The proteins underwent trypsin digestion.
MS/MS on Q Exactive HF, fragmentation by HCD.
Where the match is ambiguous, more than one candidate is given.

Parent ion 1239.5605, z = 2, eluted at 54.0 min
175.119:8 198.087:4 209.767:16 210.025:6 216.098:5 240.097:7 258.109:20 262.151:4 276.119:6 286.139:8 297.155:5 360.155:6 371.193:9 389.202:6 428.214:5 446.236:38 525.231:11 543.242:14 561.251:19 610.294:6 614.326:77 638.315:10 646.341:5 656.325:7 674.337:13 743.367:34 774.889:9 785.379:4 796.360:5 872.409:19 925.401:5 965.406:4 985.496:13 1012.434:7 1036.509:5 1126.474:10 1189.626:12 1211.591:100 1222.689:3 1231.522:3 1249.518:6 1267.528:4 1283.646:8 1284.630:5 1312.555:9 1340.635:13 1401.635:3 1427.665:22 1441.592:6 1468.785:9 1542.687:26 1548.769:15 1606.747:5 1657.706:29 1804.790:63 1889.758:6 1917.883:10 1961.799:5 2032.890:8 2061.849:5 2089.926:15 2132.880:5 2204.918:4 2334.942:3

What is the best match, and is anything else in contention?
SSTLGDIFDDSEPELEEPAPSSR
Chance of being right: 0.99

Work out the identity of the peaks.
ion	m/z
y1	175.119
y2	262.151
y4	446.236
y6	614.326
y7	743.367
y8	872.409
y9	985.496
y11	1211.591
y12	1340.635
y13	1427.665
y14	1542.687
y15	1657.706
y16	1804.790
y17	1917.883
y19	2089.926
b3	276.119
b4	389.202
b6	561.251
b7	674.337
b12	1267.528
b19	2032.890
b3-18	258.109
b4-18	371.193
b5-18	428.214
b6-18	543.242
b7-18	656.325
b12-18	1249.518
a7	646.341
internal-LGD	286.139

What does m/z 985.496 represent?
m/z 985.496, ion y9, the last 9 residues (LEEPAPSSR), charge 1+.

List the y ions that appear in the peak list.
y1, y2, y4, y6, y7, y8, y9, y11, y12, y13, y14, y15, y16, y17 and y19.

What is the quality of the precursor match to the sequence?
Since the calculated m/z is 1239.5614, the error works out to -0.7 ppm.

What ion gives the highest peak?
mz=1211.591; ion=y11; description=the last 11 residues (PELEEPAPSSR), charge 1+